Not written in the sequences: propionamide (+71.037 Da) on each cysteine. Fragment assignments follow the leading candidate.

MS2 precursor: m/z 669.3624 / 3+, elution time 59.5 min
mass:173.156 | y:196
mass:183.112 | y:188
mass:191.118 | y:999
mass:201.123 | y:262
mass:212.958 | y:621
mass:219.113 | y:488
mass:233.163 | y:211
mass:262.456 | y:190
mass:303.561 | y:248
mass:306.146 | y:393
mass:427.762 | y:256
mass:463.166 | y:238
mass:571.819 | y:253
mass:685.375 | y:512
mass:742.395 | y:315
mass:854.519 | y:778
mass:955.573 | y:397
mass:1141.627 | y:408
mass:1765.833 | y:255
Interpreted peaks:
| m/z | ion |
|---|---|
| 854.519 | y8 |
| 427.762 | y8++ |
| 955.573 | y9 |
| 1141.627 | y11 |
| 685.375 | y13++ |
| 219.113 | b2 |
| 191.118 | a2 |
| 306.146 | internal FTG |
Sequence: AFTGFIVEADTPGVQIGRK
Confidence: 90%
Alternatives: none
Chemical formula: C91H144N24O27
Monoisotopic mass: 2005.0633 Da
Bonds covered: 5 of 18
Protein: Medium-chain specific acyl-CoA dehydrogenase, mitochondrial (ACADM, Q3SZB4)
Neutral mass: 2005.065 Da
Residues whose order the peaks leave open: A1-F2, T3-I6, V7-E8, A9-D10, P12-K19

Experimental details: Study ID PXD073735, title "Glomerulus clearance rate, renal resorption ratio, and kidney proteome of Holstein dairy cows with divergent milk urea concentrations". Organism: Bos taurus. Conditions of this sample: strain: German Holstein; material: kidney cortex and medulla; medium: total mixed ration, 15% crude protein. Proteolysis was carried out with trypsin. Which instrument? Q Exactive HF.